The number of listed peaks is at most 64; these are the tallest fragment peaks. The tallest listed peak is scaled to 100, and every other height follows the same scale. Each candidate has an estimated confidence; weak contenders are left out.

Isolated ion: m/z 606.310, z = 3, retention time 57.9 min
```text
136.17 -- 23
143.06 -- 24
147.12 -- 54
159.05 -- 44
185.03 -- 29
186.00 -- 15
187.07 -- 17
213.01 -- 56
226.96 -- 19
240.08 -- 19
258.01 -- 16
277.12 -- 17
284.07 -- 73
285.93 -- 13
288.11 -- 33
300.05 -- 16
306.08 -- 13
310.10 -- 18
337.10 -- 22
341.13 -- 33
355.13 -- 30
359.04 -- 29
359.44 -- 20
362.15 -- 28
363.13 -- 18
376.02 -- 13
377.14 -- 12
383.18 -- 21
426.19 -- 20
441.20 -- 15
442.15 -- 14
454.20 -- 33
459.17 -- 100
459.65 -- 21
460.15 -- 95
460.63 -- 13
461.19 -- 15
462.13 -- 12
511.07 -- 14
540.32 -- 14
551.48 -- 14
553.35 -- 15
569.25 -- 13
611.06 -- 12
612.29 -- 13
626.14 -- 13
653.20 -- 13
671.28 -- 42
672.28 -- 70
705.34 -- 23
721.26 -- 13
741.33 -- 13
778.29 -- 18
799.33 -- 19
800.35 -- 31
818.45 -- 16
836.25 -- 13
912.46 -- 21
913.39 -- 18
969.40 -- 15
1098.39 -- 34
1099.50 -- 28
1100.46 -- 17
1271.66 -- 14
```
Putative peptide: YPDAVATWLKPDPSQ(deam)K 0.65 or anything else 0.35
Measured neutral mass: 1815.908 Da
Marked peaks:
ion	m/z
y1	147.12
y3	363.13
y4	460.15
y5 2+	288.11
y6	672.28
y7	800.35
y11	1271.66
y13 2+	721.26
b3	376.02
imm. W	159.05

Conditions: Proteins were cut into peptides with trypsin. Fragmentation was done with HCD. Expect fragment mass errors of up to 0.5 m/z.